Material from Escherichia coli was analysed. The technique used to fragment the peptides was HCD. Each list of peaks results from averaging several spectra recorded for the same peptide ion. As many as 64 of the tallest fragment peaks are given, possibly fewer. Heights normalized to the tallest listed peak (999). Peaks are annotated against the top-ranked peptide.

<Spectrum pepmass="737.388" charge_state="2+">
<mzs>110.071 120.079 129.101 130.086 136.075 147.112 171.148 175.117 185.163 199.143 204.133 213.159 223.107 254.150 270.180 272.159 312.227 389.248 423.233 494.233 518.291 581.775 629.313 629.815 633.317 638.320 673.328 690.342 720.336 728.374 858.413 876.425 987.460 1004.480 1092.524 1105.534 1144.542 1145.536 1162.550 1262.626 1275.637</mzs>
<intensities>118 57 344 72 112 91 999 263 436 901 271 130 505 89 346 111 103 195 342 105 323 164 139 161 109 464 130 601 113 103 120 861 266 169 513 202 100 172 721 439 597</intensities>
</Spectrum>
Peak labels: y1 (147.112), y2 (204.133), y4 (389.248), y5 (518.291), y6 (633.317), y7 (690.342), y8 (876.425), y9 (1004.480), y10 (1105.534), y11 (1162.550), y11^2 (581.775), y12 (1275.637), y12^2 (638.320), b2 (199.143), b3 (312.227), y1-H2O (129.101), y1-NH3 (130.086), y7-NH3 (673.328), y8-H2O (858.413), y9-NH3 (987.460), y9-NH3^2 (494.233), y11-H2O (1144.542), y11-NH3 (1145.536), y12-H2O^2 (629.313), y12-NH3^2 (629.815), a2 (171.148), precursor-H2O^2 (728.374), internal VL-CO (185.163), internal VL (213.159), internal LGT-H2O (254.150), internal VLG (270.180), internal LGT (272.159)
Potential peptides:
  VVLGTQWGDEGKGK: almost certain
Share of listed intensity explained: 80%
Backbone bonds with an ion: 11 of 13
Protein: Adenylosuccinate synthetase (purA, P0A7D4)
Protein positions: 6-19
Species: Escherichia coli